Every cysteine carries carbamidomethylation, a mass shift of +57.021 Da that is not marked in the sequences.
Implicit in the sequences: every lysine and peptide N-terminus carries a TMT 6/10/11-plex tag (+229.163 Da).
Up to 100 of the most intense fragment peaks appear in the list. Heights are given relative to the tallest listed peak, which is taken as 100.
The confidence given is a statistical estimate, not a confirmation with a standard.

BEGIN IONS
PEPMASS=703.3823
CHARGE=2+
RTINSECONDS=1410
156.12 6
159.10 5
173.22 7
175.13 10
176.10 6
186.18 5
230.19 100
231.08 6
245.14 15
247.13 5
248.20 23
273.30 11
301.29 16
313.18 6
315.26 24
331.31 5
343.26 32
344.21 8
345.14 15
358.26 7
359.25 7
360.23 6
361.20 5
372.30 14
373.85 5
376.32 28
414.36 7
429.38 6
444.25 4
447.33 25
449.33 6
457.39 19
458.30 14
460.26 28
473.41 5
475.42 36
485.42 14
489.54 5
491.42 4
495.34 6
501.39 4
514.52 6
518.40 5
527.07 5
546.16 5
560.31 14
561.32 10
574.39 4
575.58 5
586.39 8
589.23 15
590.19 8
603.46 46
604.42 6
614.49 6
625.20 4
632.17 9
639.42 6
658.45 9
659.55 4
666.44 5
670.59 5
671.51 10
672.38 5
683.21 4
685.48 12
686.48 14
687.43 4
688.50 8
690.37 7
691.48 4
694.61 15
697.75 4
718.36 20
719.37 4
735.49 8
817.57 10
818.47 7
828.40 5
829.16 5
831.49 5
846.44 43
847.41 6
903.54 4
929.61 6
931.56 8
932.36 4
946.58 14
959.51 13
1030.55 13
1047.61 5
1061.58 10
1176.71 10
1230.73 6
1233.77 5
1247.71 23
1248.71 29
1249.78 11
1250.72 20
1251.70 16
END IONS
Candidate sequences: {"DDEEQIAK": 0.99}
Modifications: only the fixed ones
Molecular formula: C54[13C]8H102N12[15N]2O22
Calculated mass: 1404.7502 Da
Error: -0.1 ppm
Matched intensity: 30%
Source protein: ESF1 homolog (ESF1, Q9H501)
Location: 574-581
Fragment ions: 345.14: b1, 358.26: y1-H2O, 359.25: y1-NH3, 376.32: y1, 429.38: y2-H2O, 447.33: y2, 460.26: b2, 560.31: y3, 589.23: b3, 590.19: b3 M+1, 671.51: y4-NH3, 672.38: y4-NH3 M+1, 688.50: y4, 690.37: a4, 694.61: p-H2O^2, 718.36: b4, 719.37: b4 M+1, 817.57: y5, 828.40: b5-H2O, 846.44: b5, 847.41: b5 M+1, 929.61: y6-NH3, 946.58: y6, 959.51: b6, 1030.55: b7, 1061.58: y7

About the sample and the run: This one is from Homo sapiens. The peptides result from digestion with trypsin. Instrument: Orbitrap Fusion (fragmentation by HCD). The fragment scans are low resolution (about ±0.5 m/z).